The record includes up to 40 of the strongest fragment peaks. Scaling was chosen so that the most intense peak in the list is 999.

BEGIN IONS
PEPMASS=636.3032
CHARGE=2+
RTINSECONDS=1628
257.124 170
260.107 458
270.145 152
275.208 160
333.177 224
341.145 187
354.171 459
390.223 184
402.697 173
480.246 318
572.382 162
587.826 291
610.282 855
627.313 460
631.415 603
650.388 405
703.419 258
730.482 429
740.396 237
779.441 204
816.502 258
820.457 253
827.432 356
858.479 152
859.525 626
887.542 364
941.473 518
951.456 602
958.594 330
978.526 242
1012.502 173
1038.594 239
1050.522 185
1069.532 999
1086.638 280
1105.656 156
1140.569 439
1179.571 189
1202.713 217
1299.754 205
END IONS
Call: MAGANSLFFGEK
How sure: probable, 90%
Formula: C57H86N14O17S
Share of listed intensity explained: 38%
Bonds covered: 9 of 11
Protein: Biotin synthase (bioB, Q1DCV9)
Cleavage: one end was not made by the enzyme
Order not fixed by the main ion series: G10-K12
Peak identities:
y3: 333.177
y4: 480.246
y5: 627.313
y6: 740.396
y7: 827.432
y8: 941.473
y9: 1012.502
y10: 1069.532
y11: 1140.569
b3: 260.107
y5-NH3: 610.282

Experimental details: Sample organism: Myxococcus xanthus DK 1622. Cells grown exponentially in 1% CTT broth; whole-cell SLS lysis, trypsin digest and DIA, or biotin labelling, streptavidin pull-down and on-bead digest with DDA; nanoLC C18, Orbitrap Exploris 480, HCD. The sample: strain: DK1622 background; material: cells. Digestion protease: trypsin. The spectra come from Orbitrap Exploris 480, and fragmentation was by HCD.